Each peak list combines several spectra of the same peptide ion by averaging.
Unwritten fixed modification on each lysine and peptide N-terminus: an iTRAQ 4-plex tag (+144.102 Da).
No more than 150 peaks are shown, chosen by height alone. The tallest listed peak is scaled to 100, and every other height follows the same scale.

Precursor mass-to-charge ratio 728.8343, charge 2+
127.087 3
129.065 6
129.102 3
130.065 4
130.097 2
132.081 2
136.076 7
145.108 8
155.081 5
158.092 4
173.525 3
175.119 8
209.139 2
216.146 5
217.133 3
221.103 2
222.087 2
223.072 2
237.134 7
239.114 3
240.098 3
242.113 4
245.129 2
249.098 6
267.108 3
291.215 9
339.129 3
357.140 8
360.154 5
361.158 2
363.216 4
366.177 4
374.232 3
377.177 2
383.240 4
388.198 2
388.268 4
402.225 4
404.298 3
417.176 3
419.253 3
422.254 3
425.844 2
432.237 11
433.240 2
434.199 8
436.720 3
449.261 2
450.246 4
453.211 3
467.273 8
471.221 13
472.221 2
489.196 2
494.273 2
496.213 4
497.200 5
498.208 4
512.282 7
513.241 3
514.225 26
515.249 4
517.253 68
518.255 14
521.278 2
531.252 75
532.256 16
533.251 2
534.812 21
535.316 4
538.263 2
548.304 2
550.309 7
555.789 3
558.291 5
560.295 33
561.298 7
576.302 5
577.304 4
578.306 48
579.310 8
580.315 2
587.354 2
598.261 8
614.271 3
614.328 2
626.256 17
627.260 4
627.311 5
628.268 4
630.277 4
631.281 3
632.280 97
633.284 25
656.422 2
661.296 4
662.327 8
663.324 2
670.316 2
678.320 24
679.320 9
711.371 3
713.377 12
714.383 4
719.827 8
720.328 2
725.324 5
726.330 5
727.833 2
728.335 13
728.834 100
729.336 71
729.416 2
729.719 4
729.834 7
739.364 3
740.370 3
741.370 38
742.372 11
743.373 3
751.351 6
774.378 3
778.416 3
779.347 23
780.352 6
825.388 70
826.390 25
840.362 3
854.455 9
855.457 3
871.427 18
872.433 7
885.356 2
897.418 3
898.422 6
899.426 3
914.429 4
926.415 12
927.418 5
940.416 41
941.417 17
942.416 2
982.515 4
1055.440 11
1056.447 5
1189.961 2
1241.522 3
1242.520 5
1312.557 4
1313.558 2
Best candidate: AWDDFFPGSDR [99%]
Ion assignments: 728.834 parent++; 632.280 b4+; 531.252 y5+; 729.336 parent++ isotope; 825.388 y7+; 517.253 b3+; 940.416 y8+; 514.225 y5-NH3+; 633.284 b4+ isotope; 826.390 y7+ isotope; 678.320 y6+; 779.347 b5+; 941.417 y8+ isotope; 532.256 y5+ isotope; 518.255 b3+ isotope; 926.415 b6+; 1055.440 y9+; 679.320 y6+ isotope; 357.140 internal PGSD; 145.108 whole tag; 175.119 y1+; 719.827 parent-H2O++; 434.199 y4+; 729.834 parent++ 2nd isotope; 751.351 a5+; 780.352 b5+ isotope; 898.422 a6+; 927.418 b6+ isotope; 1056.447 y9+ isotope; 360.154 y3-NH3+; 216.146 b1+; 155.081 internal PG; 158.092 y1-NH3+; 661.296 y6-NH3+; 402.225 b2+; 242.113 internal PGS; 513.241 y5-H2O+; 127.087 internal PG-CO; 417.176 y4-NH3+; 614.271 b4-H2O+; 374.232 a2+; 899.426 a6+ isotope; 1241.522 y10+; 217.133 internal FP-CO; 377.177 y3+; 533.251 y5+ 2nd isotope; 245.129 internal FP; 942.416 y8+ 2nd isotope; 720.328 parent-H2O++ isotope; 361.158 y3-NH3+ isotope

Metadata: Species: Plasmodium falciparum. Fragmentation by HCD.